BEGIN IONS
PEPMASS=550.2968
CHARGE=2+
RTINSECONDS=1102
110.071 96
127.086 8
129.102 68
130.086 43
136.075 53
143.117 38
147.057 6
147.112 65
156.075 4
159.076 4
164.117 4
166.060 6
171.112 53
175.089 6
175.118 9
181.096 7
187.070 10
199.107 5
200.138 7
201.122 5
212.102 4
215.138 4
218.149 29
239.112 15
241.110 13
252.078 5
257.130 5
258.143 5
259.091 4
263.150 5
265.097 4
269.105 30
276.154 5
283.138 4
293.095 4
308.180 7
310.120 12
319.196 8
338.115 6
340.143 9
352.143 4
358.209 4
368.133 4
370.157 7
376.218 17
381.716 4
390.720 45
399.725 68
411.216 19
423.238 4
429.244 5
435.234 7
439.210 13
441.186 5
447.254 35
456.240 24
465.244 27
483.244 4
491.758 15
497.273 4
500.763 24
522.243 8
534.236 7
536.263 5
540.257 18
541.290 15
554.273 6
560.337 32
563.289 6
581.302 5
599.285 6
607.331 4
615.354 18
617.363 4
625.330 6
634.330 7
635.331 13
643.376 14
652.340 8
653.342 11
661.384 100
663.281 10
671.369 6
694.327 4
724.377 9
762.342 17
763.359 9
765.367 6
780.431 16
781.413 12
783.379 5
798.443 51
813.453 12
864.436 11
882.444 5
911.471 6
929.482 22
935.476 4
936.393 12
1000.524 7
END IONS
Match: VAMHTIAGTAK
Conf.: 99%
Modifications: none
Chemical formula: C47H82N14O14S
Precursor mass error: -5.9 ppm
Bond coverage: 10 of 10
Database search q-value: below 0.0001
Neutral mass: 1098.579 Da
Residues whose order the peaks leave open: none
Fragment assignments:
y7: 661.38
immonium H: 110.07
y1-H2O: 129.10
y8²⁺: 399.73
y1: 147.11
b2: 171.11
y8: 798.44
y8-H2O²⁺: 390.72
y1-NH3: 130.09
a2: 143.12
y5: 447.25
y6: 560.34
internal MH: 269.11
y2: 218.15
y9²⁺: 465.24
y9-H2O²⁺: 456.24
y10²⁺: 500.76
y9: 929.48
a4: 411.22
b5: 540.26
y4: 376.22
y8-H2O: 780.43
y10-H2O²⁺: 491.76
internal HT: 239.11
precursor-H2O²⁺: 541.29
y7-H2O: 643.38
b6-H2O: 635.33
internal MH-CO: 241.11
b4: 439.21
b9-H2O: 864.44
b6: 653.34
b7: 724.38
internal AMH: 340.14
b5-H2O: 522.24
y3: 319.20
y10: 1000.52
y2-H2O: 200.14
y9-H2O: 911.47
y5-H2O: 429.24
b9: 882.44
internal AMHT: 441.19
y2-NH3: 201.12
y4-H2O: 358.21
b10-H2O: 935.48
internal GT: 159.08
internal TI: 215.14

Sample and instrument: Peptides were generated by digestion with trypsin. Instrument used: Orbitrap Exploris 480. Fragmentation used: HCD.